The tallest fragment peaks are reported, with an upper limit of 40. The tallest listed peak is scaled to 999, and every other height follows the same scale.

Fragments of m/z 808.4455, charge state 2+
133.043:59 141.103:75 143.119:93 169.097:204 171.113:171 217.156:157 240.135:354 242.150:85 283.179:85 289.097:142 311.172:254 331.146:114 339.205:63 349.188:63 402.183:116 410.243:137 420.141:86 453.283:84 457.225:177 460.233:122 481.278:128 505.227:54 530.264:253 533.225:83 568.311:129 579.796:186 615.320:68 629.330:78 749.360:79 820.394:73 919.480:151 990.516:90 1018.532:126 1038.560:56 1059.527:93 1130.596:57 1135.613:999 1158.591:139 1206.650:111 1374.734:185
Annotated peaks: [(141.103, "int(AP-CO)"), (143.119, "a2"), (169.097, "int(AP)"), (171.113, "b2"), (217.156, "y2"), (240.135, "int(APA)"), (242.150, "b3"), (311.172, "int(APAA)"), (339.205, "b4"), (410.243, "b5"), (453.283, "a6"), (481.278, "b6"), (568.311, "y11++"), (615.320, "b13++"), (1038.560, "y10"), (1135.613, "y11"), (1206.650, "y12"), (1374.734, "y14")]
Ranked matches:
#1 AVAPAAPPDRPADAVVV (confidence 90%)
#2 AVAPAAPPDRPDAAVVV (confidence 5%)
The peaks leave doubt about the order of one residue pair.
Molecular formula: C72H118N20O22 | Error: +2.2 ppm | Share of listed intensity explained: 58% | Bonds covered: 8 of 16 | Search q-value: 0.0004 | Species: Danio rerio | Order not fixed by the main ion series: A1-V2, P8-D13, A14-V15

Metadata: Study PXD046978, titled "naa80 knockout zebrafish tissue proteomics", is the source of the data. Material from Danio rerio was analysed. Conditions of this sample: material: gut; genotype: wild type. The peptides come from proteins digested with trypsin. Setup: Orbitrap Exploris 480, HCD.